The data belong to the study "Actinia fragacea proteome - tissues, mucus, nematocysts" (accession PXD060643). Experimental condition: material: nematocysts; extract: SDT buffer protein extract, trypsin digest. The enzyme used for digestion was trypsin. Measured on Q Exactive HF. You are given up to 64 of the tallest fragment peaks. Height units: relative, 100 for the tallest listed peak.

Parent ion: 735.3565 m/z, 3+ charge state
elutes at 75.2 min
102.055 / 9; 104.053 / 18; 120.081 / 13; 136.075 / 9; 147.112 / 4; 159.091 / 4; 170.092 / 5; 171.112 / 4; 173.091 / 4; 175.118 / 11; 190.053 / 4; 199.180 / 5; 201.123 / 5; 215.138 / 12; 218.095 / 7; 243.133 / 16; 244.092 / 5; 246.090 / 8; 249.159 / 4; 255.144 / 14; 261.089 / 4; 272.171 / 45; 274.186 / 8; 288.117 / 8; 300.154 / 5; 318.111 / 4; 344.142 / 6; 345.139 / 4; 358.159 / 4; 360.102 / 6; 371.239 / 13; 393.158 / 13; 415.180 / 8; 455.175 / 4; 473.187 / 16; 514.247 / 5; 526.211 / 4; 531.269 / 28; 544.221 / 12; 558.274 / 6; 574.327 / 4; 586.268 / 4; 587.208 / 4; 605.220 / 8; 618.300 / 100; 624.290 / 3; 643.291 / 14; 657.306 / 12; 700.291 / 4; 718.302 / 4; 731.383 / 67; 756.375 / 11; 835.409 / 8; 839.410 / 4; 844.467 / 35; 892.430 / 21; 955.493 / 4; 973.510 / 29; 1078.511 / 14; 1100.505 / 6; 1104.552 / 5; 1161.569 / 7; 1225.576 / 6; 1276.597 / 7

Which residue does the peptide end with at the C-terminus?
R = arginine.

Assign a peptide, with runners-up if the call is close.
IEDDIAVTADGMELLSC(cam)VPR
Estimated confidence: 99%

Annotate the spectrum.
618.300 (y5) | 731.383 (y6) | 272.171 (y2) | 844.467 (y7) | 973.510 (y8) | 531.269 (y4) | 104.053 (imm(M)) | 473.187 (b4) | 243.133 (b2) | 255.144 (y2-NH3) | 371.239 (y3) | 657.306 (b6) | 215.138 (a2) | 756.375 (b7) | 175.118 (y1) | 102.055 (imm(E)) | 288.117 (int. TAD) | 415.180 (int. DDIA) | 1276.597 (y11) | 1161.569 (y10) | 344.142 (int. DDI) | 558.274 (a5) | 360.102 (int. EDD) | 1100.505 (b11) | 201.123 (int. VT) | 514.247 (y4-NH3) | 1104.552 (y9) | 244.092 (int. ADG) | 300.154 (int. DIA) | 345.139 (int. TADG) | 955.493 (y8-H2O) | 318.111 (int. GME) | 839.410 (b8-H2O) | 455.175 (b4-H2O) | 261.089 (int. ME) | 171.112 (int. AV) | 173.091 (int. TA) | 586.268 (b5) | 358.159 (b3)